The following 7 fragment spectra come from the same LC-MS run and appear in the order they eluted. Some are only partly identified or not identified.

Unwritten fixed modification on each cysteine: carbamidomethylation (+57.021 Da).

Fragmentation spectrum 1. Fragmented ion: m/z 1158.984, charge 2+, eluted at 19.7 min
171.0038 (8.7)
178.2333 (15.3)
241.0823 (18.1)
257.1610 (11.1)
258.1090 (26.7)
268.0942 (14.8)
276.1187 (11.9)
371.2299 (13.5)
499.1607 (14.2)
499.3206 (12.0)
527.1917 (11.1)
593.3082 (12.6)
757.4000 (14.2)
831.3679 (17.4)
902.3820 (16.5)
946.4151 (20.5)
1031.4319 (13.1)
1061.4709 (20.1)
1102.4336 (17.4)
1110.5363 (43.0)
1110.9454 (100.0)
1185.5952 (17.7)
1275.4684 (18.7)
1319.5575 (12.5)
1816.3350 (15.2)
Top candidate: KLEKEEEEGISQES[Phospho]SEEEQ (prob. 35%); KLEKEEEEGISQESS[Phospho]EEEQ (prob. 35%); KLEKEEEEGIS[Phospho]QESSEEEQ (prob. 20%)
Annotation (first sequence):
| m/z | ion |
|---|---|
| 276.1187 | y2 |
| 371.2299 | b3 |
| 499.3206 | b4 |
| 757.4000 | b6 |
| 1185.5952 | b10 |
| 593.3082 | b10++ |
| 258.1090 | y2-H2O |

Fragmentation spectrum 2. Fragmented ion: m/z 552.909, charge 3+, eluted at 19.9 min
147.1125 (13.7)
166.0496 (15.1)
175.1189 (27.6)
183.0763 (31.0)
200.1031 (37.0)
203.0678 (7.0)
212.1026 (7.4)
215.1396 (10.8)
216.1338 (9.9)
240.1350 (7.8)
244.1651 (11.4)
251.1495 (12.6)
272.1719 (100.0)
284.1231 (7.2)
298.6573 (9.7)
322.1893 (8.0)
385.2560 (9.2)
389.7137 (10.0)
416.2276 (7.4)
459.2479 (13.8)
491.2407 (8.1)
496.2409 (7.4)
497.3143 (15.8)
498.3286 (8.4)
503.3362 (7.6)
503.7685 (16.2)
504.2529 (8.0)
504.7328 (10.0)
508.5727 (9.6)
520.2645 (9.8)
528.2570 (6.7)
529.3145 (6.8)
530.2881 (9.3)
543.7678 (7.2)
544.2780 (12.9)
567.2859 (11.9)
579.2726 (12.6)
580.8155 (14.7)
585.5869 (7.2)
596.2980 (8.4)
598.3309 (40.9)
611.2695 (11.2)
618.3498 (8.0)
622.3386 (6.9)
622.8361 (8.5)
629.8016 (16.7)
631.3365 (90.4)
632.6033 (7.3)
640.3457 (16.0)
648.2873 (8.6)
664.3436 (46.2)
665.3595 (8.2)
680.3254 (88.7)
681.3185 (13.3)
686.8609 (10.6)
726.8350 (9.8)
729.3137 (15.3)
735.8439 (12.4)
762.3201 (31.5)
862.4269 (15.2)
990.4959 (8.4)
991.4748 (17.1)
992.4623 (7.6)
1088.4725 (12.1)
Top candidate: AQTTARVS[Phospho]PPES[Phospho]PR (prob. 99%)
Backbone bonds with an ion: 5 of 13
Stretches of unproven order: A1-Q2, T3-S8, P10-S12
Annotation:
| m/z | ion |
|---|---|
| 175.1189 | y1 |
| 272.1719 | y2 |
| 762.3201 | y6 |
| 729.3137 | y12++ |
| 200.1031 | b2 |
| 992.4623 | b9 |
| 567.2859 | y5-H3PO4 |
| 664.3436 | y6-H3PO4 |
| 579.2726 | y10-H3PO4++ |
| 629.8016 | y11-H3PO4++ |
| 680.3254 | y12-H3PO4++ |
| 183.0763 | b2-NH3 |
| 284.1231 | b3-NH3 |

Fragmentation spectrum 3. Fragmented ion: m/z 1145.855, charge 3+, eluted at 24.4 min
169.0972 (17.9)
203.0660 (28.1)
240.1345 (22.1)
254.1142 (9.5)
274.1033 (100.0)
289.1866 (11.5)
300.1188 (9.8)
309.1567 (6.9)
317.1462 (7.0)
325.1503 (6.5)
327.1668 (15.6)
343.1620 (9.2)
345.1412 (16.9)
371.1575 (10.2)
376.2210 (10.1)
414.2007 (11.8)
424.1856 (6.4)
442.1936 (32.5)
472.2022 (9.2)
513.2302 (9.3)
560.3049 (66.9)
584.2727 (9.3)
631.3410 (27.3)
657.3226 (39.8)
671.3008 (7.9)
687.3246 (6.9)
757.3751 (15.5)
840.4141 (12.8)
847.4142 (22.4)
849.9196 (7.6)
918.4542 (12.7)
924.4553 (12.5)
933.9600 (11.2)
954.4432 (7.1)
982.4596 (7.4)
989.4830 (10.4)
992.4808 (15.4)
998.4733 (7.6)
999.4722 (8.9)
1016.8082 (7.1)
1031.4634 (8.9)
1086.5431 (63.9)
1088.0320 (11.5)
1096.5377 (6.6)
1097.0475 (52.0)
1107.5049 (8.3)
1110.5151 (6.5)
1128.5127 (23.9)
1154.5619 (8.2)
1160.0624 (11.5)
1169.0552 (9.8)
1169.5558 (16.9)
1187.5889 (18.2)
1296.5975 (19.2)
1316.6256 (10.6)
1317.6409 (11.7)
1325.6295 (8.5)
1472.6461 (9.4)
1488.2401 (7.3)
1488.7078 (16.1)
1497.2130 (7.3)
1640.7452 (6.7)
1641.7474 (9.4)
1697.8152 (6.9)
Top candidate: SDAAPAASDSKPSSAEPAPSS[Phospho]KETPAASEAPSSAAK (prob. 75%); SDAAPAASDSKPSSAEPAPS[Phospho]SKETPAASEAPSSAAK (prob. 20%)
Protein match: Brain acid soluble protein 1 (Basp1, Q91XV3)
Annotation (first sequence):
| m/z | ion |
|---|---|
| 289.1866 | y3 |
| 376.2210 | y4 |
| 560.3049 | y6 |
| 631.3410 | y7 |
| 847.4142 | y9 |
| 918.4542 | y10 |
| 989.4830 | y11 |
| 1086.5431 | y12 |
| 1187.5889 | y13 |
| 1316.6256 | y14 |
| 982.4596 | y20++ |
| 1325.6295 | y27++ |
| 203.0660 | b2 |
| 274.1033 | b3 |
| 345.1412 | b4 |
| 442.1936 | b5 |
| 513.2302 | b6 |
| 584.2727 | b7 |
| 671.3008 | b8 |
| 1472.6461 | b16 |
| 1640.7452 | b18 |
| 757.3751 | y16-H3PO4++ |
| 1169.0552 | y25-H3PO4++ |
| 1497.2130 | y32-H3PO4++ |
| 424.1856 | b5-H2O |
| 317.1462 | a4 |
| 414.2007 | a5 |
| 169.0972 | int AP |
| 240.1345 | int AAP |
| 327.1668 | int PAAS |
| 343.1620 | int PSSA |
| 472.2022 | int PSSAE |
| 1169.5558 | y25-H3PO4++ M+1 |
| 1641.7474 | b18 M+1 |

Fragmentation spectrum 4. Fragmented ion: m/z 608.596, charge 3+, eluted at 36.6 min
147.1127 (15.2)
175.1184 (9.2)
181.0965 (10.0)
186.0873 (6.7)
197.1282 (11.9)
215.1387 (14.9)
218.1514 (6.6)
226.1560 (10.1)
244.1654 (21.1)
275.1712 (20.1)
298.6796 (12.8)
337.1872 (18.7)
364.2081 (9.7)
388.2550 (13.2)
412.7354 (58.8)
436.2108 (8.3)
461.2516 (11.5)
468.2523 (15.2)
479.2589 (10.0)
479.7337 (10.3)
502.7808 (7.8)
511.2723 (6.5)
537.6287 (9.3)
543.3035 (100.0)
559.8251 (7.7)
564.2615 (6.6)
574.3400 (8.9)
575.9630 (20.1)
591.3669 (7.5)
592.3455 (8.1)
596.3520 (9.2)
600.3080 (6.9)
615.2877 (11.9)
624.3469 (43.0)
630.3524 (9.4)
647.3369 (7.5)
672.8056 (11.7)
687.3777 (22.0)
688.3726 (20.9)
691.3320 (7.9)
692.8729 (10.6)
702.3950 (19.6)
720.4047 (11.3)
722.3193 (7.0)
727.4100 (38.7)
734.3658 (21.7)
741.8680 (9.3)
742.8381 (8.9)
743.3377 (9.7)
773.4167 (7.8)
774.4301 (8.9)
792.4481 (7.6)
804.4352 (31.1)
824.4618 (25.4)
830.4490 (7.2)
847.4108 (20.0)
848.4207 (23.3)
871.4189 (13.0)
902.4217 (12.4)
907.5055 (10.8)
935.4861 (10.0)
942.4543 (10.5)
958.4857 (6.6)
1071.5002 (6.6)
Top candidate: QLS[Phospho]ADSAEAHSLNMNR (prob. 90%)
Backbone bonds with an ion: 8 of 15
Protein match: Serine/threonine-protein kinase SIK3 (Sik3, Q6P4S6)
Stretches of unproven order: Q1-A4, S6-A7, L12-N15
Annotation:
| m/z | ion |
|---|---|
| 175.1184 | y1 |
| 647.3369 | y5 |
| 734.3658 | y6 |
| 871.4189 | y7 |
| 436.2108 | y7++ |
| 942.4543 | y8 |
| 1071.5002 | y9 |
| 615.2877 | y11++ |
| 672.8056 | y12++ |
| 742.8381 | y14-H3PO4++ |
| 743.3377 | y14-H3PO4++ M+1 |
Looks chimeric with: EIVHIQAGQCGNQIGAK (3+), giving y1 147.1127, y2 218.1514, y3 275.1712, y4 388.2550, b4 479.2589, b5 592.3455, y6 630.3524, y7 687.3777, b6 720.4047, y8 847.4108

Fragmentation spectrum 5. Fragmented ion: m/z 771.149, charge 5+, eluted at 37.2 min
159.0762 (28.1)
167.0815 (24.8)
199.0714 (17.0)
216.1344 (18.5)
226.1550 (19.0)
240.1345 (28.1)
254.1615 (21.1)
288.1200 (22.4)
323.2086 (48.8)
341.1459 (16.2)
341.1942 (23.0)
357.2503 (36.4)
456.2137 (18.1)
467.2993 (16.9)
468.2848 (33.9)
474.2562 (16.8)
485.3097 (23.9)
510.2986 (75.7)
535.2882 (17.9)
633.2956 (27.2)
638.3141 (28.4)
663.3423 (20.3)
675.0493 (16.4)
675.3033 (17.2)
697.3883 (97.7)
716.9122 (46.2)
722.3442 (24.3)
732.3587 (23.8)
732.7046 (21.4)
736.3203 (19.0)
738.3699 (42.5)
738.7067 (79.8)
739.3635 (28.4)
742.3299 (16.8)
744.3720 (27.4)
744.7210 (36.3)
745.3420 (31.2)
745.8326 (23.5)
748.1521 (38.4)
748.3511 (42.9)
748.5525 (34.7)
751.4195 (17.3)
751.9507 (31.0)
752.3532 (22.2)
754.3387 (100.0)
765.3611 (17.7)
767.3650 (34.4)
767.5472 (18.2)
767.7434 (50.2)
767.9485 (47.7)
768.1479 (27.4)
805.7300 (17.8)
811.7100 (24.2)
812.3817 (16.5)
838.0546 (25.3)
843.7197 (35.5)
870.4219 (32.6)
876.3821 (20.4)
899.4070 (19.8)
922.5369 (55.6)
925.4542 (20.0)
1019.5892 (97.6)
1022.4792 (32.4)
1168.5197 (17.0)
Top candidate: ES[Phospho]EKSLENETLNKEEDCHS[Phospho]PTSKPPKPDQPLK (prob. 40%); ESEKS[Phospho]LENETLNKEEDCHS[Phospho]PTSKPPKPDQPLK (prob. 30%); ESEKSLENET[Phospho]LNKEEDCHS[Phospho]PTSKPPKPDQPLK (prob. 5%); another sequence or form (prob. 25%)
Annotation (first sequence):
| m/z | ion |
|---|---|
| 357.2503 | y3 |
| 485.3097 | y4 |
| 697.3883 | y6 |
| 922.5369 | y8 |
| 1019.5892 | y9 |
| 510.2986 | y9++ |
| 716.9122 | y13++ |
| 838.0546 | y21+++ |
| 745.3420 | y31^5 |
| 467.2993 | y4-H2O |
| 468.2848 | y4-NH3 |
| 751.4195 | y14-H3PO4++ |
| 199.0714 | b2-H3PO4 |
| 456.2137 | b4-H3PO4 |
| 899.4070 | b8-H3PO4 |
| 767.5472 | parent-H2O^5 |
| 767.7434 | parent-NH3^5 |
| 323.2086 | int KPP |
| 341.1459 | int PDQ |
| 535.2882 | int PPKPD |
| 663.3423 | int PPKPDQ |
| 767.9485 | parent-NH3^5 M+1 |
| 768.1479 | parent-NH3^5 M+2 |

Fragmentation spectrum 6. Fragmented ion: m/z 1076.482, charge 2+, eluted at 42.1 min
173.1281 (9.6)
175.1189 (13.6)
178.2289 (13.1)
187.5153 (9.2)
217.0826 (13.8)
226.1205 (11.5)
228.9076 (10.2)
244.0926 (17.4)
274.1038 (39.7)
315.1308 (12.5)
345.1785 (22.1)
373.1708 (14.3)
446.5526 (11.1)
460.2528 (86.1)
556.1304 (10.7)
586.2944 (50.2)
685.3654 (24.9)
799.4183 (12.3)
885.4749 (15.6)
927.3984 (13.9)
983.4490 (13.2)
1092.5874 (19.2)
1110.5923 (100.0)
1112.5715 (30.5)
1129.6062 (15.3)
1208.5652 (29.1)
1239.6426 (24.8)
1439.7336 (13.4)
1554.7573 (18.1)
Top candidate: SEGVQDAQEPQSLVGS[Phospho]PSTR (prob. 99%)
Backbone bonds with an ion: 7 of 19
Protein match: Rho guanine nucleotide exchange factor 12 (Arhgef12, F8VQN6)
Stretches of unproven order: S1-E2, Q5-E9, P10-Q11, S12-S16, P17-T19
Annotation:
| m/z | ion |
|---|---|
| 175.1189 | y1 |
| 460.2528 | y4 |
| 983.4490 | y9 |
| 1208.5652 | y11 |
| 217.0826 | b2 |
| 274.1038 | b3 |
| 373.1708 | b4 |
| 586.2944 | y6-H3PO4 |
| 685.3654 | y7-H3PO4 |
| 885.4749 | y9-H3PO4 |
| 1110.5923 | y11-H3PO4 |
| 1239.6426 | y12-H3PO4 |
| 345.1785 | a4 |
| 226.1205 | int PQ |
| 244.0926 | int QD |
| 315.1308 | int QDA |

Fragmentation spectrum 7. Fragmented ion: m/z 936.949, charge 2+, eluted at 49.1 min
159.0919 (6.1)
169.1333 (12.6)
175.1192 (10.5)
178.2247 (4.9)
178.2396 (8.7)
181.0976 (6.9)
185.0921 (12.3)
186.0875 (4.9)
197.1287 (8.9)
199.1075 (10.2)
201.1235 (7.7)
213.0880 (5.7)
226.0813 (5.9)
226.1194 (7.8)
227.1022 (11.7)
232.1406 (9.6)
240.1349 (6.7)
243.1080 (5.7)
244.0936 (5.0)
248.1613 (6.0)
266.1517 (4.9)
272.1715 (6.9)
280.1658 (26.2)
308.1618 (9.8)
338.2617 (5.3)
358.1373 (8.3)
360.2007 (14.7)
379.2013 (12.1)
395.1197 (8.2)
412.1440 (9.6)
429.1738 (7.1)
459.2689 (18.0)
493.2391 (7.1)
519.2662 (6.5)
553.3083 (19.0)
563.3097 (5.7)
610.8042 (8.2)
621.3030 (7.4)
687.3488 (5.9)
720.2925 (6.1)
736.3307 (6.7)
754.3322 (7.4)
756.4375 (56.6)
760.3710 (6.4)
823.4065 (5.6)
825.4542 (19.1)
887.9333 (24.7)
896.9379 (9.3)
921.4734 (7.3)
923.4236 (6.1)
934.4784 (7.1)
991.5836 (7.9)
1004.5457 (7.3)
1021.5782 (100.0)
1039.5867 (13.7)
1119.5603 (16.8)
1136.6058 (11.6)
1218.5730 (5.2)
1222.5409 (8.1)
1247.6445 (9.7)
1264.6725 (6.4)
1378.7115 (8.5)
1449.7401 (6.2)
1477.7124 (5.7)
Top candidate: EPVANQDPVS[Phospho]PSLVQGR (prob. 99%)
Backbone bonds with an ion: 8 of 16
Protein match: Muscarinic acetylcholine receptor M2 (Chrm2, Q9ERZ4)
Stretches of unproven order: E1-P2, V3-D7, P8-V9, P11-L13
Annotation:
| m/z | ion |
|---|---|
| 175.1192 | y1 |
| 232.1406 | y2 |
| 360.2007 | y3 |
| 459.2689 | y4 |
| 756.4375 | y7 |
| 923.4236 | y8 |
| 1119.5603 | y10 |
| 227.1022 | b2 |
| 754.3322 | b7 |
| 825.4542 | y8-H3PO4 |
| 1021.5782 | y10-H3PO4 |
| 1136.6058 | y11-H3PO4 |
| 1264.6725 | y12-H3PO4 |
| 1378.7115 | y13-H3PO4 |
| 1449.7401 | y14-H3PO4 |
| 308.1618 | b3-H2O |
| 379.2013 | b4-H2O |
| 493.2391 | b5-H2O |
| 621.3030 | b6-H2O |
| 736.3307 | b7-H2O |
| 199.1075 | a2 |
| 169.1333 | int PV-CO |
| 185.0921 | int PS |
| 186.0875 | int AN |
| 197.1287 | int PV |
| 201.1235 | int SL |
| 213.0880 | int DP |
| 243.1080 | int NQ |
| 244.0936 | int QD |
| 358.1373 | int NQD |
| 429.1738 | int ANQD |

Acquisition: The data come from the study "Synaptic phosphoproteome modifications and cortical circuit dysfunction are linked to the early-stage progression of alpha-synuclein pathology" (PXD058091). Derived from Mus musculus. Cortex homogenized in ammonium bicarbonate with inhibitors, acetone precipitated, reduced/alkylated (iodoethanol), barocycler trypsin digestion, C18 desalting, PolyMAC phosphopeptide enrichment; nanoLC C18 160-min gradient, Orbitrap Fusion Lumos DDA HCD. Sample conditions: strain: C57; material: sensorimotor cortex homogenate; treatment: monomeric alpha-synuclein (control); time: 3 months post-injection; extract: phosphopeptide enrichment (PolyMAC). Enzymatic digestion was performed using trypsin. Instrument: Orbitrap Fusion Lumos, HCD.